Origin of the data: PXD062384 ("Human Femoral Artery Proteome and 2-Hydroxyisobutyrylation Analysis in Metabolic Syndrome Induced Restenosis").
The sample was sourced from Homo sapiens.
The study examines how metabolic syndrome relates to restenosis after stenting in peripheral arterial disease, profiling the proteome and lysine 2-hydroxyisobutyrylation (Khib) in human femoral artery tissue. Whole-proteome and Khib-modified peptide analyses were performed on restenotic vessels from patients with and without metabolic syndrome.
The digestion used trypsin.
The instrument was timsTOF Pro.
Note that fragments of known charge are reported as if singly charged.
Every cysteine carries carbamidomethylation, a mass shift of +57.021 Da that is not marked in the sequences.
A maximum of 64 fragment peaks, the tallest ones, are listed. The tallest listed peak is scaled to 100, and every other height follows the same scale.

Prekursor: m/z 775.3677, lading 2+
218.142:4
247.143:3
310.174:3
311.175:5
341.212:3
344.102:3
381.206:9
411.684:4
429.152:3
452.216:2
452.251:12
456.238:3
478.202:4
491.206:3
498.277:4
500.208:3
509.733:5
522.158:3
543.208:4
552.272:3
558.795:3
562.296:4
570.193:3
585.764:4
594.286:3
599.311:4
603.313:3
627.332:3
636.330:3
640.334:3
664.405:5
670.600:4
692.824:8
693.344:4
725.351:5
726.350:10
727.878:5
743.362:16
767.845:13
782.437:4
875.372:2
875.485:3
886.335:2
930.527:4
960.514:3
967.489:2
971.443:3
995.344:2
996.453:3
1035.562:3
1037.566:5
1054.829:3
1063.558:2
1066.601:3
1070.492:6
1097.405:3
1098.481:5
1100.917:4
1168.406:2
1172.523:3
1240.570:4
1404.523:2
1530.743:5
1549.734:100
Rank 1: TN(deam)EQM(ox)HQLVAAYK
Confidence: long shot, 15%
Alternatives: TNEQM(ox)HQ(deam)LVAAYK (long shot, 10%); TNEQ(deam)M(ox)HQLVAAYK (long shot, 5%); something unlisted (likely, 70%)
Observed mass: 1548.721 Da
Labelled peaks (top candidate): 310.17 [y2], 381.21 [y3], 452.25 [y4], 491.21 [b8-H2O²⁺], 500.21 [b8²⁺], 594.29 [y10-NH3²⁺], 664.41 [y6], 743.36 [precursor-CH4SO²⁺], 886.34 [b7], 1070.49 [a9], 1098.48 [b9], 1240.57 [b11], 1549.73 [precursor]